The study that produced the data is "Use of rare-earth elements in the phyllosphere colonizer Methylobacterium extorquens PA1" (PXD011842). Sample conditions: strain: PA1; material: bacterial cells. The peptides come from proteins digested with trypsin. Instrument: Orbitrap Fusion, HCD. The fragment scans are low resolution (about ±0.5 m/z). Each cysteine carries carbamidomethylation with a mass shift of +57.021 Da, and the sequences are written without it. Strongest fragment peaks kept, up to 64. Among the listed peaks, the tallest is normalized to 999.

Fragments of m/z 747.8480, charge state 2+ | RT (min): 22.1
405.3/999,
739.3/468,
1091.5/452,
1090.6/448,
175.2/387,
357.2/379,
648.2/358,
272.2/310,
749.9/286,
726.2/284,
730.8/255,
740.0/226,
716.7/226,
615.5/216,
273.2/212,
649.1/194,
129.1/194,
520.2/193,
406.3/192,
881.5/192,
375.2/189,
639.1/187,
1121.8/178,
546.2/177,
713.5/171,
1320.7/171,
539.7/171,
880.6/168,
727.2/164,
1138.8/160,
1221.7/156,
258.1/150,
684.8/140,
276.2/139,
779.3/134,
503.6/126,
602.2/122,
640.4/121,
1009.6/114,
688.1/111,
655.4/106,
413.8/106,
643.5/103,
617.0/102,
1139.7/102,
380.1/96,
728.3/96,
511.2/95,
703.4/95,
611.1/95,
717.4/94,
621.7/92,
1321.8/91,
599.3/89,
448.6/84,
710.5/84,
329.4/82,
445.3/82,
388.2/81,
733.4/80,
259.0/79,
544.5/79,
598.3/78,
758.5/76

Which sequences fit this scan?
  AEREETSATDMVR - 99%

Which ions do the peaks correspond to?
175.2 is y1; 329.4 is a3; 357.2 is b3; 388.2 is y3-NH3; 405.3 is y3; 406.3 is y3 iso1; 520.2 is y4; 598.3 is b5-NH3; 615.5 is b5; 648.2 is y11++; 739.3 is precursor-H2O++; 779.3 is y7; 880.6 is y8; 1009.6 is y9; 1090.6 is b10; 1138.8 is y10; 1139.7 is y10 iso1; 1221.7 is b11; 1320.7 is b12; 1321.8 is b12 iso1

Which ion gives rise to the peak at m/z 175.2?
m/z: 175.2 | Ion: y1 | Description: the last residue (R), charge 1+

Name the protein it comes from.
Murein DD-endopeptidase, penicillin-insensitive (Modular protein) (TK0001_2441, A0A2N9AP13), residues 163 to 175 (not unique: other genes encoding it, 1).